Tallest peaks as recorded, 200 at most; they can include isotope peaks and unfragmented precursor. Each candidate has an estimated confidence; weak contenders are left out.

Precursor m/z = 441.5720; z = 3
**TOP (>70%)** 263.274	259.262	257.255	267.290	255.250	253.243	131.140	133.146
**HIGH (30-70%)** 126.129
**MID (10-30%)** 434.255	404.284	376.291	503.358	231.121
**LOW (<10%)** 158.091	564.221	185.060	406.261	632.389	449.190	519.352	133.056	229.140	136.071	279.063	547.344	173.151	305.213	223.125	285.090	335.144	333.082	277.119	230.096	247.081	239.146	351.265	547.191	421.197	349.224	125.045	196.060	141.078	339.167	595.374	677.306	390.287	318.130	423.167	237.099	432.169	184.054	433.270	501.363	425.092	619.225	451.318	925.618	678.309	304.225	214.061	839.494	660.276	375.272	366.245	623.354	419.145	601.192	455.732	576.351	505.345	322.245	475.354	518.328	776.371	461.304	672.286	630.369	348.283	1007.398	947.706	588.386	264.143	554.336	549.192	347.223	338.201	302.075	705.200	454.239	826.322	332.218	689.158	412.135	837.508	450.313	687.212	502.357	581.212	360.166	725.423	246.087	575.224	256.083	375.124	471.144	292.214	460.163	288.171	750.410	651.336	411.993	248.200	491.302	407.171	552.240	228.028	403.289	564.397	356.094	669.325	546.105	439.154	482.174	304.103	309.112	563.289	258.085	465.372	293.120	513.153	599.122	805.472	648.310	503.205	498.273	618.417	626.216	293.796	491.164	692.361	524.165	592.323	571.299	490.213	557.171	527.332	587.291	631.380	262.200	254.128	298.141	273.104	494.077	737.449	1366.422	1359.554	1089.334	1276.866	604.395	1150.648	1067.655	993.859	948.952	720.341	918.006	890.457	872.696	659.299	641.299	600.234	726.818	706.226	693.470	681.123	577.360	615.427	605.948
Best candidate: [+304.2071]-ELVLDNC[+57.0215]R
Certainty: 90%
Competing matches: none close
PTMs: a TMTpro tag on the N-terminus and carbamidomethylation on C7; Chemical formula: C49[13C]7H96N14[15N]2O18S; Matched intensity: 27%; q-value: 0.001; Residues whose order the peaks leave open: C7-R8
Annotated peaks:
335.14,y2
449.19,y3
564.22,y4
677.31,y5
776.37,y6
434.26,b1
547.34,b2
158.09,y1-NH3
432.17,y3-NH3
547.19,y4-NH3
659.30,y5-H2O
660.28,y5-NH3
406.26,a1
519.35,a2
618.42,a3
305.21,intact tag
126.13,reporter ion
131.14,reporter ion
133.15,reporter ion
678.31,y5 isotope

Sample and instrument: Source species: Cricetulus griseus. Recorded for this sample: run type: fraction series; strain: CHO-K1 GS; material: cells; extract: tryptic peptides, high pH reversed-phase fraction; fraction: fraction 2. Protein cleavage by trypsin. Instrument used: timsTOF Pro.